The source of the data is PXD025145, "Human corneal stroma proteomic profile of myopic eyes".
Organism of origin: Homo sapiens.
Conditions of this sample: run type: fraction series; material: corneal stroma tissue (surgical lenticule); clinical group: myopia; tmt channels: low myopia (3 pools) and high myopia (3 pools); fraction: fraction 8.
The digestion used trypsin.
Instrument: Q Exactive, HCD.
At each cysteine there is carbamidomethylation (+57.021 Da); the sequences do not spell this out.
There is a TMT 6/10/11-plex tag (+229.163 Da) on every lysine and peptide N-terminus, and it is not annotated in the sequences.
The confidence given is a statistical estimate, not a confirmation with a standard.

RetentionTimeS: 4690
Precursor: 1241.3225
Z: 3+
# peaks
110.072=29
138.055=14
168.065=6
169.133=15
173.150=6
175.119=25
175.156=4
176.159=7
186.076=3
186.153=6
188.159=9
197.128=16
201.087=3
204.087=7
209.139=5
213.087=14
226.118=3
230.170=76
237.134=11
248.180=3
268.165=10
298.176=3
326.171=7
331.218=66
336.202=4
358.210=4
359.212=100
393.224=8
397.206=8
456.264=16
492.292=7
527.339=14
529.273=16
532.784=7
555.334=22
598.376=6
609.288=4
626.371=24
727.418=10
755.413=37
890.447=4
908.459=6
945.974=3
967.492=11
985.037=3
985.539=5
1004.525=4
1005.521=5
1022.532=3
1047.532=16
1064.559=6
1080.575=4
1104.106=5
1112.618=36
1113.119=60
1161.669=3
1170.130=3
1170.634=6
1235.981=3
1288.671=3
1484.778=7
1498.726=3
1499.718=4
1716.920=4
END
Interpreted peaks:
- y1, 175.12
- y4, 529.27
- y9, 1064.56
- y9++, 532.78
- y17++, 985.04
- y20++, 1112.62
- y21++, 1170.13
- b1, 359.21
- b2, 456.26
- b3, 555.33
- b4, 626.37
- b5, 755.41
- b7, 967.49
- b8, 1080.58
- b12, 1498.73
- b16++, 945.97
- y9-NH3, 1047.53
- y11-NH3, 1288.67
- y20-NH3++, 1104.11
- a1, 331.22
- a3, 527.34
- a4, 598.38
- a5, 727.42
- internal PV-CO, 169.13
- internal PV, 197.13
- internal AE, 201.09
- internal VH-CO, 209.14
- internal PD, 213.09
- internal QP, 226.12
- internal VH, 237.13
- internal PVA, 268.17
- internal PDI, 326.17
- internal VVH, 336.20
- internal GVVH, 393.22
- internal PVAE, 397.21
- internal PVAEPD, 609.29
- imm(H), 110.07
- cleaved tag, 230.17
- y17++ 13C, 985.54
- y20++ 13C, 1113.12
- y21++ 13C, 1170.63
- b12 13C, 1499.72
Candidates, best first: {"EPVAEPDIMATN[+0.9840]GVVHVITNVLQPPANRPQER": "90%"}
Chemical formula: C159[13C]4H266N45[15N]O51S
Explained intensity: 86%
Backbone bonds with an ion: 14 of 31
Species: Homo sapiens
Residues whose order the peaks leave open: P6-D7, M9-T11, G13-V15, V17-Q23, P24-R28, P29-E31